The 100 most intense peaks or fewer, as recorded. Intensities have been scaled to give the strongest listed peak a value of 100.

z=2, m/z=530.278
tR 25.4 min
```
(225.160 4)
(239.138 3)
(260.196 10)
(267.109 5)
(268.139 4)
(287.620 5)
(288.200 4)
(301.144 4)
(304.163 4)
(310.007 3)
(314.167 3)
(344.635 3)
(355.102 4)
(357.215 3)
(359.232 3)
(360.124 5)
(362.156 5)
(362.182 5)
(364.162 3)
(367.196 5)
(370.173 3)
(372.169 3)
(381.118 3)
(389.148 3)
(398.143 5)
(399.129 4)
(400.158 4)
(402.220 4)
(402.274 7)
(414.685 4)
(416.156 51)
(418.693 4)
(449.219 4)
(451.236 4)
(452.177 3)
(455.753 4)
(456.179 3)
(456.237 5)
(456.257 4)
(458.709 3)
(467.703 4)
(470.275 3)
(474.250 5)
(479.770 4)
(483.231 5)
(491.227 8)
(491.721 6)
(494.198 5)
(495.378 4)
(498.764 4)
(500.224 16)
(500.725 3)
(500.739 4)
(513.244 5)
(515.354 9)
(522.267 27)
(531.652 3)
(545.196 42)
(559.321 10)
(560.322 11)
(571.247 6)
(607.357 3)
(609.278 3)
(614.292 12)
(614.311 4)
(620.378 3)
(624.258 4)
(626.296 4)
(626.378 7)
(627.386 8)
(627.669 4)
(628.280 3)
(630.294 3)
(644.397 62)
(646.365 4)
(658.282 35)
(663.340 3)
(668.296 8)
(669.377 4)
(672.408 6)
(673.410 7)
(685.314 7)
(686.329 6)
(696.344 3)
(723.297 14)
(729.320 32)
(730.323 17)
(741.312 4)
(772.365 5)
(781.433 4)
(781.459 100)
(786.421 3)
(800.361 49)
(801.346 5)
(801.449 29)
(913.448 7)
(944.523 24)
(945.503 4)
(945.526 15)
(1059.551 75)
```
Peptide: DYHELAALK
Confidence: 99%
Bond coverage: 8 of 8
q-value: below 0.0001
Neutral mass: 1058.541 Da
Order taken from the database: none
Annotation: 260.196 -> y_2, 402.274 -> y_4, 515.354 -> y_5, 644.397 -> y_6, 781.459 -> y_7, 944.523 -> y_8, 416.156 -> b_3, 545.196 -> b_4, 658.282 -> b_5, 729.320 -> b_6, 800.361 -> b_7, 913.448 -> b_8, 626.378 -> y_6-H2O, 398.143 -> b_3-H2O, 772.365 -> a_7, 1059.551 -> precursor, 267.109 -> internal HE, 730.323 -> b_6 isotope, 945.526 -> y_8 isotope
Another precursor seems to contribute: MQEIAEAIR [z=2] - 389.148 -> b_3, 559.321 -> y_5, 672.408 -> y_6, 801.449 -> y_7

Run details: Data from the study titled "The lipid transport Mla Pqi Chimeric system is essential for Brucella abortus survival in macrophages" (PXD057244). Sampled organism(s): Brucella abortus. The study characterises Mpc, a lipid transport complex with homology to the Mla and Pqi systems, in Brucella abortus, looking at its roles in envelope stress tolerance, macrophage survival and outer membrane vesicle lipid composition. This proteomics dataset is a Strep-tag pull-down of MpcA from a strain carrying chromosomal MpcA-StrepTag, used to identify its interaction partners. The sample: material: cell lysate; extract: Strep-tag affinity pull-down of MpcA (MagStrep XT beads). The enzyme used for digestion was trypsin. Instrument = timsTOF Pro.